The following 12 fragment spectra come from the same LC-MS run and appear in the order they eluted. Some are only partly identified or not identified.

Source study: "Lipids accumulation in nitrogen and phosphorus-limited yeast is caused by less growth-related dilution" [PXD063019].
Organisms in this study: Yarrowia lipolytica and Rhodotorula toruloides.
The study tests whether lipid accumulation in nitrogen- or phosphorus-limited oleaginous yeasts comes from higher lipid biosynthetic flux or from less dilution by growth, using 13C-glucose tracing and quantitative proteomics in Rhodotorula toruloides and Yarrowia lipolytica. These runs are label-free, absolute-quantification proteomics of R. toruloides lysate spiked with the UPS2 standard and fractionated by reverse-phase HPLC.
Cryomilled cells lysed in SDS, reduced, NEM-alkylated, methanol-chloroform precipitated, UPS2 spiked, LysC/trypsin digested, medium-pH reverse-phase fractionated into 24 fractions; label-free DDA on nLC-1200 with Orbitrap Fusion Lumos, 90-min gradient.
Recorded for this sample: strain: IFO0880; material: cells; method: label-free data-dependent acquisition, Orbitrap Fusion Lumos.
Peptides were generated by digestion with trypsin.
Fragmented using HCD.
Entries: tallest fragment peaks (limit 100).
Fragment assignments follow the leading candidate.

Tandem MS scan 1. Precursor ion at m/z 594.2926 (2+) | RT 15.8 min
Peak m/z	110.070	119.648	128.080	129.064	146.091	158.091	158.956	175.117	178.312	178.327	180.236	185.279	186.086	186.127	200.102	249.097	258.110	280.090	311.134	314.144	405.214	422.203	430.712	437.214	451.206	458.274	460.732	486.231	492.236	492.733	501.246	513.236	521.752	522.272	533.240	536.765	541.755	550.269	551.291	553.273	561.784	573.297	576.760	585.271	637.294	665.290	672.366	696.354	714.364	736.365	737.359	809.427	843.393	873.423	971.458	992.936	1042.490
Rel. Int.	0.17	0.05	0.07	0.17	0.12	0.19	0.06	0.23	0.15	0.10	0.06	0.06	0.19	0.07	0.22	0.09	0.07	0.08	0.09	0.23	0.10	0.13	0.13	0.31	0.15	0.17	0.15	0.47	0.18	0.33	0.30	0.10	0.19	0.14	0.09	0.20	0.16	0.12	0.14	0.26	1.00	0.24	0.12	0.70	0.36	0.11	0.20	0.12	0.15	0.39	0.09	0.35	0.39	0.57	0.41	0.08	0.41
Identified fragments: [(561.78, "p-CH4SO++"), (585.27, "p-NH3++"), (873.42, "y7"), (736.37, "y6"), (637.29, "y5"), (809.43, "y7-CH4SO"), (492.73, "y8-NH3++"), (437.21, "y7++"), (501.25, "y8++"), (573.30, "y5-CH4SO"), (175.12, "y1"), (314.14, "b3"), (200.10, "AQ internal"), (536.77, "y9++"), (672.37, "y6-CH4SO"), (186.09, "b2"), (158.09, "a2"), (492.24, "y8-H2O++"), (110.07, "imm H"), (451.21, "b4"), (522.27, "y4"), (550.27, "b5"), (665.29, "b6"), (405.21, "y7-CH4SO++"), (533.24, "b5-NH3")]
ID: NAQHVDM(+15.99)SIR at M+1
Confidence in the match: strong, 90%

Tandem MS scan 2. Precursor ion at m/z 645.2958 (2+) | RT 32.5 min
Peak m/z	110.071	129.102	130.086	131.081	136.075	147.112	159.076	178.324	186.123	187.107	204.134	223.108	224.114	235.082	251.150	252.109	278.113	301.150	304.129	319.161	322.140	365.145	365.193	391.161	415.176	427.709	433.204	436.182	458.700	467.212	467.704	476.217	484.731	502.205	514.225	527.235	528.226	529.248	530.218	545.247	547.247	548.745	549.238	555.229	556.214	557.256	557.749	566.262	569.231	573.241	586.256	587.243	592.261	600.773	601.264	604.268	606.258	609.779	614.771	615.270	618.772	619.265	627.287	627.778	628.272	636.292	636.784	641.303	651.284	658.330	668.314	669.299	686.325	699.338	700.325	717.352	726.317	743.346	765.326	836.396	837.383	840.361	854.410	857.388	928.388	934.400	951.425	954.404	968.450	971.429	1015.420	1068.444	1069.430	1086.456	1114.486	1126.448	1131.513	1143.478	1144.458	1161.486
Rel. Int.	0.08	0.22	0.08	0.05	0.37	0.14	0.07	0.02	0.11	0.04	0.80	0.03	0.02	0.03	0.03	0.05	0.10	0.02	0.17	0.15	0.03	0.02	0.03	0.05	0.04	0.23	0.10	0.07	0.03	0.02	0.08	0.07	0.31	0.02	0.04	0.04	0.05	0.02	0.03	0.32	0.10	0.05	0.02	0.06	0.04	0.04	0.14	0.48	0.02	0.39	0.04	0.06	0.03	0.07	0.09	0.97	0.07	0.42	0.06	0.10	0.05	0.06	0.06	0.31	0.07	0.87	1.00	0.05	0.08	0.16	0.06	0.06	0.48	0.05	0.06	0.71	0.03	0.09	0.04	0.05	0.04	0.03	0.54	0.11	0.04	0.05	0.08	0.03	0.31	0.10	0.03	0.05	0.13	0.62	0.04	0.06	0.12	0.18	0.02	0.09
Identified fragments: [(636.78, "p-NH3++"), (604.27, "y6"), (636.29, "p-H2O++"), (204.13, "y2"), (717.35, "y7"), (1086.46, "b10"), (854.41, "y8"), (566.26, "y10++"), (686.33, "b6"), (609.78, "y11++"), (573.24, "b5"), (136.08, "imm Y"), (545.25, "a5"), (484.73, "y9++"), (968.45, "y9"), (427.71, "y8++"), (129.10, "y1-H2O"), (1143.48, "b11"), (304.13, "b3-H2O"), (658.33, "a6"), (319.16, "y3"), (557.75, "y10-NH3++"), (147.11, "y1"), (1069.43, "b10-NH3"), (1131.51, "y10"), (186.12, "y2-H2O"), (857.39, "b8"), (547.25, "y5"), (433.20, "y4"), (278.11, "YN internal"), (971.43, "b9"), (601.26, "y11-NH3++"), (743.35, "b7"), (110.07, "imm H"), (130.09, "y1-NH3"), (951.43, "y9-NH3"), (476.22, "y9-NH3++"), (159.08, "b2"), (436.18, "b4"), (600.77, "y11-H2O++"), (669.30, "b6-NH3"), (700.33, "y7-NH3"), (587.24, "y6-NH3"), (555.23, "b5-H2O"), (668.31, "b6-H2O"), (1126.45, "b11-NH3"), (836.40, "y8-H2O"), (1068.44, "b10-H2O"), (131.08, "a2"), (252.11, "NH internal"), (699.34, "y7-H2O"), (1114.49, "y10-NH3"), (837.38, "y8-NH3"), (557.26, "y10-H2O++"), (556.21, "b5-NH3"), (586.26, "y6-H2O"), (187.11, "y2-NH3"), (365.19, "NHL internal"), (954.40, "b9-NH3"), (251.15, "HL internal"), (726.32, "b7-NH3"), (322.14, "b3"), (840.36, "b8-NH3"), (530.22, "y5-NH3"), (301.15, "y3-H2O"), (502.21, "SYNH internal"), (365.15, "SYN internal"), (224.11, "NH-CO internal")]
ID: ASYNHLGNNDGK
Confidence in the match: very strong, 99%

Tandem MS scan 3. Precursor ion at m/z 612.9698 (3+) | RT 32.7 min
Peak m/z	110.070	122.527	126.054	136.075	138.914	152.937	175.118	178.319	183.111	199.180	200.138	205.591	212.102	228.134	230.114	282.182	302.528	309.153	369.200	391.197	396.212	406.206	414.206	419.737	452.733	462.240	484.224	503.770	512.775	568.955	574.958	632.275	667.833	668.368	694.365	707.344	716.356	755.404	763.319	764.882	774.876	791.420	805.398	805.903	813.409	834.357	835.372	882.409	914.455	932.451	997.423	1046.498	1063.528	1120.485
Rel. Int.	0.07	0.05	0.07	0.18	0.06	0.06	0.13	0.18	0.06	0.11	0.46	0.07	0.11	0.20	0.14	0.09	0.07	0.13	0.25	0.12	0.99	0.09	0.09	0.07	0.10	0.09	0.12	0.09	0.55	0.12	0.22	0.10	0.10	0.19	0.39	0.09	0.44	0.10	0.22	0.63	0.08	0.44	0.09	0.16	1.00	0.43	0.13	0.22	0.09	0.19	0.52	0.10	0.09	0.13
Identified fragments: [(813.41, "y17++"), (396.21, "y7++"), (764.88, "y16++"), (791.42, "y7"), (716.36, "y15++"), (694.37, "y6"), (369.20, "y3"), (574.96, "y18+++"), (175.12, "y1"), (309.15, "b4"), (484.22, "y4"), (212.10, "b3"), (667.83, "y14++"), (1046.50, "b13"), (707.34, "y15-H2O++"), (406.21, "b5"), (110.07, "imm H")]
ID: GGPPPPPTGGSGSPPIN(+0.98)GHR
Confidence in the match: strong, 90%

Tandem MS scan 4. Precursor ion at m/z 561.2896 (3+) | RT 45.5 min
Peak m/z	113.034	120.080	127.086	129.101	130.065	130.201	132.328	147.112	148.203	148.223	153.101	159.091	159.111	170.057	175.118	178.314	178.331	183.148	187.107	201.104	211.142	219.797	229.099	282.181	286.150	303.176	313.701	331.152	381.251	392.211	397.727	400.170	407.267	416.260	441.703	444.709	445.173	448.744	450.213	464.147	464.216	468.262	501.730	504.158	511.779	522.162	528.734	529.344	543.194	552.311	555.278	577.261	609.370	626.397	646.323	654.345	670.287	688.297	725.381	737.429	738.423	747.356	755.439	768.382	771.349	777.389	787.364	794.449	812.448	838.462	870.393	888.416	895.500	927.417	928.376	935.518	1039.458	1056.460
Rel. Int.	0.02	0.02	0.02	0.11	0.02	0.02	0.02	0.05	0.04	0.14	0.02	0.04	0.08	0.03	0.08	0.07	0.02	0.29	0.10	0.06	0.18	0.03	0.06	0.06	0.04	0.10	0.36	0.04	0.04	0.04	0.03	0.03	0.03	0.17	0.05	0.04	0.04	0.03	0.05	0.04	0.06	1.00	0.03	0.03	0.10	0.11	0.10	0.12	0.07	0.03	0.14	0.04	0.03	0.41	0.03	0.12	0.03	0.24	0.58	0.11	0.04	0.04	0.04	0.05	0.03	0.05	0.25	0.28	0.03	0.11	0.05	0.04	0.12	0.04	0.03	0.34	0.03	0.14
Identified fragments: [(626.40, "y5"), (313.70, "y5++"), (183.15, "PL-CO internal"), (794.45, "y7"), (787.36, "b7"), (688.30, "b6"), (211.14, "PL internal"), (416.26, "y3"), (1056.46, "b10"), (555.28, "p-H2O+++"), (529.34, "y4"), (895.50, "y8"), (737.43, "y6"), (303.18, "y2"), (528.73, "b10++"), (175.12, "y1"), (201.10, "PM-CO internal"), (229.10, "PM internal"), (464.22, "b9-H2O++"), (870.39, "b8-H2O"), (768.38, "y14-H2O++"), (777.39, "y14++"), (888.42, "b8"), (927.42, "b9-H2O"), (444.71, "b8++"), (286.15, "y2-NH3"), (577.26, "b11++"), (445.17, "PMTD internal"), (670.29, "b6-H2O"), (397.73, "y7++"), (609.37, "y5-NH3")]
ID: KPMTDDVTGE(-18.01)PLIQR
Confidence in the match: weak, 45%

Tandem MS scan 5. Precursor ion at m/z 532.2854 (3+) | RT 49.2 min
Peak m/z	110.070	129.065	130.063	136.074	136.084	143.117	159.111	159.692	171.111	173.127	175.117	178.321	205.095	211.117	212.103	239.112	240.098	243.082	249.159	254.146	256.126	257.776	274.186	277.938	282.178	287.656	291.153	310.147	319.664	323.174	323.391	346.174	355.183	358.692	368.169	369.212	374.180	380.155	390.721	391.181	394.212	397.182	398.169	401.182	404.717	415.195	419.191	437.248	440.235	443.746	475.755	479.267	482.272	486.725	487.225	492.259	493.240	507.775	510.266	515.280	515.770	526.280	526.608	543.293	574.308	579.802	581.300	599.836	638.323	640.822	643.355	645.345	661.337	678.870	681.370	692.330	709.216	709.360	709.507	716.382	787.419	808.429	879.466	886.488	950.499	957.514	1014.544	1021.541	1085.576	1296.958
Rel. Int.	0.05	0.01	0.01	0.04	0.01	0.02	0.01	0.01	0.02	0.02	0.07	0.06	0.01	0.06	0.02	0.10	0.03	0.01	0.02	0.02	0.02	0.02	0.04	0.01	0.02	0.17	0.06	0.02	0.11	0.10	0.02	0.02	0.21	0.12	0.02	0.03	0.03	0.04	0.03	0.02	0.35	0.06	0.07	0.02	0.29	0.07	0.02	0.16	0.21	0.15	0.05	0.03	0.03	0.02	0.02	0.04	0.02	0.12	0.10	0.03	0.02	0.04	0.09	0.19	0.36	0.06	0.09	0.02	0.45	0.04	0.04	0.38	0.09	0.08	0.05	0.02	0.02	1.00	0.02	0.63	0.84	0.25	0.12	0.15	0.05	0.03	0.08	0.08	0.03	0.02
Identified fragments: no assignments
ID: unknown

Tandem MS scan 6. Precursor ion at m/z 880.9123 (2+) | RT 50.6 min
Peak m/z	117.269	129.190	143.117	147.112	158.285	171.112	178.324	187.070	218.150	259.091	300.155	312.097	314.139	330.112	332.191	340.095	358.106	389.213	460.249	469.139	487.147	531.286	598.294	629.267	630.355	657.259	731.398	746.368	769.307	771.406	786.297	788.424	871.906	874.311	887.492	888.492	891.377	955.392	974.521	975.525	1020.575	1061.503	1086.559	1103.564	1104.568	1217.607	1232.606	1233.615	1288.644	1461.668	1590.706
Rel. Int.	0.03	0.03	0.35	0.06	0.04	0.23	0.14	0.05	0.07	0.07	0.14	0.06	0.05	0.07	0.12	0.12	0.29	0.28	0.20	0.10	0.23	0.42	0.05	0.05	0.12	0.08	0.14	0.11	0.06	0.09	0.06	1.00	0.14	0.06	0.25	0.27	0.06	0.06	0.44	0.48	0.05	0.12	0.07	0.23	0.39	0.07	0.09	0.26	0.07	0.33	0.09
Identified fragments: [(788.42, "y9"), (975.53, "y11 isotope"), (974.52, "y11"), (531.29, "y6"), (1104.57, "y12 isotope"), (143.12, "a2"), (358.11, "EC(+125.05) internal"), (389.21, "y4"), (888.49, "y10 isotope"), (1233.62, "y13 isotope"), (887.49, "y10"), (1103.56, "y12"), (487.15, "EC(+125.05)E internal"), (171.11, "b2"), (460.25, "y5"), (731.40, "y8"), (300.16, "b3"), (332.19, "y3"), (630.36, "y7"), (340.10, "EC(+125.05)-H2O internal"), (469.14, "EC(+125.05)E-H2O internal"), (1232.61, "y13"), (657.26, "b5"), (259.09, "EE internal"), (330.11, "EC(+125.05)-CO internal"), (218.15, "y2"), (147.11, "y1"), (786.30, "b6")]
ID: GLEC(+125.05)EESVGTVAAGNAK at M+1
Confidence in the match: very strong, 99%

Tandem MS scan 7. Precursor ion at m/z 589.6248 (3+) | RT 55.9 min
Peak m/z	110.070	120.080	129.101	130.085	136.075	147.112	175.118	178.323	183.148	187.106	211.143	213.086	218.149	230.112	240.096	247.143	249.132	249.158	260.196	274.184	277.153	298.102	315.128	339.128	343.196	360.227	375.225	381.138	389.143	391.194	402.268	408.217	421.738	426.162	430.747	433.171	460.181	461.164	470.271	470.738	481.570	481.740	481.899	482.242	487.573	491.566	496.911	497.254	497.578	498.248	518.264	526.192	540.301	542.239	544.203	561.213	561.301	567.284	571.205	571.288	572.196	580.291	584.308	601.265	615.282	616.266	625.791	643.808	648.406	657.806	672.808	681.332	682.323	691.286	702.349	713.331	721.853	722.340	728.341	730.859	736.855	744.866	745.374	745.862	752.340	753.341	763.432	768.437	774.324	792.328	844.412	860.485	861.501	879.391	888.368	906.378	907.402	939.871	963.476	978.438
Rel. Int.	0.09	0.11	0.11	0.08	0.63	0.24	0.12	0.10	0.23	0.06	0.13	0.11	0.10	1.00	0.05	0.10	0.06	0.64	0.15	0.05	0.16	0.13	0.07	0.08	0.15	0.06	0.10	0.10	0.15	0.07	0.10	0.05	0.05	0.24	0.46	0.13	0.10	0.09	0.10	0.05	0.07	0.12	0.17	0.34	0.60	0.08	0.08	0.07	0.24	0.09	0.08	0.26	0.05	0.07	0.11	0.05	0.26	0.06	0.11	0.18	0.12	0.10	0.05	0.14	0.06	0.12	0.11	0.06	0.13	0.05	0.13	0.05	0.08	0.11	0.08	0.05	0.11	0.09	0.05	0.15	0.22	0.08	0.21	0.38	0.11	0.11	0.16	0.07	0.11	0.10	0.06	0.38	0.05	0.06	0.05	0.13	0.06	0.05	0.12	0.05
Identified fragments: [(136.08, "imm Y"), (430.75, "y8++"), (860.49, "y8"), (147.11, "y1"), (763.43, "y7"), (906.38, "b8"), (648.41, "y6"), (129.10, "y1-H2O"), (774.32, "b7-H2O"), (120.08, "imm F"), (691.29, "b6"), (792.33, "b7"), (218.15, "y2"), (402.27, "y4"), (110.07, "imm H"), (130.09, "y1-NH3"), (542.24, "b5-H2O"), (888.37, "b8-H2O"), (421.74, "y8-H2O++"), (681.33, "y13-NH3++")]
ID: YSHTAMTNPDFVALAK at M+1
Confidence in the match: very strong, 99%

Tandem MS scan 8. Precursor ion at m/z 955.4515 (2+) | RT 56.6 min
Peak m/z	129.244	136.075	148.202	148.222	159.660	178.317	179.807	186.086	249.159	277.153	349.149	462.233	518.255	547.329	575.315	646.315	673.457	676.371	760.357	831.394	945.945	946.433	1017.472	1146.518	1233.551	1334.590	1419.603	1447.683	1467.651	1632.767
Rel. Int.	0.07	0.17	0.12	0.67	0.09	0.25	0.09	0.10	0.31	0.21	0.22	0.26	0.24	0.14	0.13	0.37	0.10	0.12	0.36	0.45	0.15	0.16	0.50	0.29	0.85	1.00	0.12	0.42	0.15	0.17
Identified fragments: [(1334.59, "y13"), (1233.55, "y12"), (1017.47, "y10"), (831.39, "y9"), (1447.68, "y14"), (646.32, "y7"), (760.36, "y8"), (249.16, "a2"), (1146.52, "y11"), (462.23, "b4"), (518.26, "y5"), (349.15, "YGQ internal"), (277.15, "b2"), (136.08, "imm Y"), (1632.77, "y16"), (946.43, "p-NH3++"), (945.95, "p-H2O++"), (575.32, "b5"), (676.37, "b6"), (186.09, "GQ internal")]
ID: LYGQLTSEWANGAGDQAK at M+1
Confidence in the match: strong, 90%

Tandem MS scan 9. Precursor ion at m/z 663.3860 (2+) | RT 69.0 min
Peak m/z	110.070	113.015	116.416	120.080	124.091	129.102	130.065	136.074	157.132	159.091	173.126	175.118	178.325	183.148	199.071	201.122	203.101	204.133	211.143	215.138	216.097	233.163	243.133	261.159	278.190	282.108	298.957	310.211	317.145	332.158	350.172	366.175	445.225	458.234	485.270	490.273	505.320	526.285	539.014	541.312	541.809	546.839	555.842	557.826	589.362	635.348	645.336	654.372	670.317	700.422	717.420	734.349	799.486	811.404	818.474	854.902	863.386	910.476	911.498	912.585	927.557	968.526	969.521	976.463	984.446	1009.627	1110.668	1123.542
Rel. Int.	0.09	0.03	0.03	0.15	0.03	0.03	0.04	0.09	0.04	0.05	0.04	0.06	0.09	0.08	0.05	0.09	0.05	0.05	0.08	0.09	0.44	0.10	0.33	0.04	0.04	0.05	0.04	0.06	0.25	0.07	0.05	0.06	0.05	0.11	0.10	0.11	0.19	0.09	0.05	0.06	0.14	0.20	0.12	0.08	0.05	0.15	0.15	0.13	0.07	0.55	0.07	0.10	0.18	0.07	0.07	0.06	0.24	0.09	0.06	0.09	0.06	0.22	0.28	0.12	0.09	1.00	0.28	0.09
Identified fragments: [(1009.63, "y9"), (700.42, "y6"), (216.10, "b2"), (1110.67, "y10"), (317.15, "b3"), (546.84, "y10-H2O++"), (505.32, "y9++"), (799.49, "y7"), (654.37, "p-H2O++"), (555.84, "y10++"), (215.14, "TL internal"), (912.59, "y8"), (211.14, "PL internal"), (183.15, "PL-CO internal"), (310.21, "PLV internal"), (199.07, "b2-NH3"), (129.10, "y1-H2O")]
ID: SQTPLVPETLLK
Confidence in the match: strong, 85%

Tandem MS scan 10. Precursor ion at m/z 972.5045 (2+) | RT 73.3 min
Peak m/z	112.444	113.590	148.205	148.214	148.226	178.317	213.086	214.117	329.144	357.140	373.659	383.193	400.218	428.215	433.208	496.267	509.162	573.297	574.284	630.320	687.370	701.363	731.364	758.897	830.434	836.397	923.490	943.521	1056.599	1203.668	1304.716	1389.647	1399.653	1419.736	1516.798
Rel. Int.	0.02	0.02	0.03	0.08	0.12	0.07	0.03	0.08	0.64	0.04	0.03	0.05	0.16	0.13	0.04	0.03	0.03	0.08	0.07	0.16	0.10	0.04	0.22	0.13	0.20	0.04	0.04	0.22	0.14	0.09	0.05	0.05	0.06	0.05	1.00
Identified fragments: [(1516.80, "y15"), (329.14, "b3"), (943.52, "y10"), (731.36, "y8"), (830.43, "y9"), (400.22, "a4"), (630.32, "y7"), (1056.60, "y11"), (758.90, "y15++"), (428.22, "b4"), (687.37, "PDTFII internal"), (1203.67, "y12"), (214.12, "b2"), (573.30, "y6"), (574.28, "PDTFI internal"), (1419.74, "y14"), (1304.72, "y13"), (701.36, "y14-H2O++"), (213.09, "PD internal")]
ID: VNDVPDTFIIVTGPQGSGK
Confidence in the match: very strong, 99%

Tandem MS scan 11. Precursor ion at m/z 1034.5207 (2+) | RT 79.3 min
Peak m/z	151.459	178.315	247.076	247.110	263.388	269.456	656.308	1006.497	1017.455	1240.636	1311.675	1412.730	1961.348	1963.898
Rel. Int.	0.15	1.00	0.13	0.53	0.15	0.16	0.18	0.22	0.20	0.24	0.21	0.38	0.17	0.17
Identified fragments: [(247.11, "y2"), (1412.73, "b13"), (1240.64, "y11"), (1311.68, "y12"), (656.31, "y6")]
ID: LEDSLAQALTDRVPNPTPM
Confidence in the match: weak, 60%

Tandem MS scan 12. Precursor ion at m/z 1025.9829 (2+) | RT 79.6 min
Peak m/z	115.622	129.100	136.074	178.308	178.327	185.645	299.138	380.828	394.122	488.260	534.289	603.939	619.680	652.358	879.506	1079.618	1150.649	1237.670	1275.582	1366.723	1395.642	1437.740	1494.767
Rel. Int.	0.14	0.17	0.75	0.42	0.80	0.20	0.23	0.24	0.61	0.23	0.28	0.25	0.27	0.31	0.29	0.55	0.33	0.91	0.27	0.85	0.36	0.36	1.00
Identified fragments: [(1494.77, "y14"), (1237.67, "y11"), (1366.72, "y12"), (136.07, "imm Y"), (394.12, "b3"), (1079.62, "y9"), (1437.74, "y13"), (1150.65, "y10"), (652.36, "y5"), (879.51, "y7"), (534.29, "y4-NH3"), (129.10, "y1-H2O")]
ID: N(+0.98)DYYGAESASLNLTQLYK
Confidence in the match: strong, 90%